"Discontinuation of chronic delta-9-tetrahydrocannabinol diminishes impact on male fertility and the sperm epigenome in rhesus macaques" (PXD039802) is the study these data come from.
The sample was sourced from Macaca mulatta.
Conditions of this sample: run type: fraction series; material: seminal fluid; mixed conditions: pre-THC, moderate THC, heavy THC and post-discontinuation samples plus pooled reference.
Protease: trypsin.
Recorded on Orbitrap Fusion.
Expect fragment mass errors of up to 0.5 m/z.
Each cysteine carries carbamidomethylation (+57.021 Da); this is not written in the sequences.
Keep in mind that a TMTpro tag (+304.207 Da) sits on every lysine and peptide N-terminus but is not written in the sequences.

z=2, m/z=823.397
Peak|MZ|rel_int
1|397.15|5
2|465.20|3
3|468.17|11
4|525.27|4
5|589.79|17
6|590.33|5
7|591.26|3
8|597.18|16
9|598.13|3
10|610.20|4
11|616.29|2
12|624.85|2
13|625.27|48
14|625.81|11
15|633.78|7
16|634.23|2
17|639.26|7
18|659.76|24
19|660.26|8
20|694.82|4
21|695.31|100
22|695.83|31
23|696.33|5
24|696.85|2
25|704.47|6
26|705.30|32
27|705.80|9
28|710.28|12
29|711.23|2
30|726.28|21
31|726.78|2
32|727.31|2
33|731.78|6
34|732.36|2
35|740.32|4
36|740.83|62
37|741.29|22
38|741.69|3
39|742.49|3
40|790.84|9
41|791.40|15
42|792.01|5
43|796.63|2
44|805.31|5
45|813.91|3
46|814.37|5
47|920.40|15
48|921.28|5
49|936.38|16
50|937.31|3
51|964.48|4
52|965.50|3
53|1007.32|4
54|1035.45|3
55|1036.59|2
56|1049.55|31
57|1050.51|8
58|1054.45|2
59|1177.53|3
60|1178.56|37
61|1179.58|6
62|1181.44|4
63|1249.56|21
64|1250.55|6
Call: CSSSPLLEACAF - 99%
Chemical formula: C64[13C]7H113N15[15N]2O23S2; Measured neutral mass: 1644.779 Da; Specificity: one end was not made by the enzyme; Order taken from the database: P5-L6, C10-F12
Peak identities:
  397.15 y3
  465.20 b1
  468.17 y4
  597.18 y5
  598.13 y5 M+1
  639.26 b3
  710.28 y6
  711.23 y6 M+1
  726.28 b4
  814.37 precursor-H2O^2
  920.40 y8
  921.28 y8 M+1
  936.38 b6
  937.31 b6 M+1
  1049.55 b7
  1050.51 b7 M+1
  1178.56 b8
  1179.58 b8 M+1
  1181.44 y11
  1249.56 b9
  1250.55 b9 M+1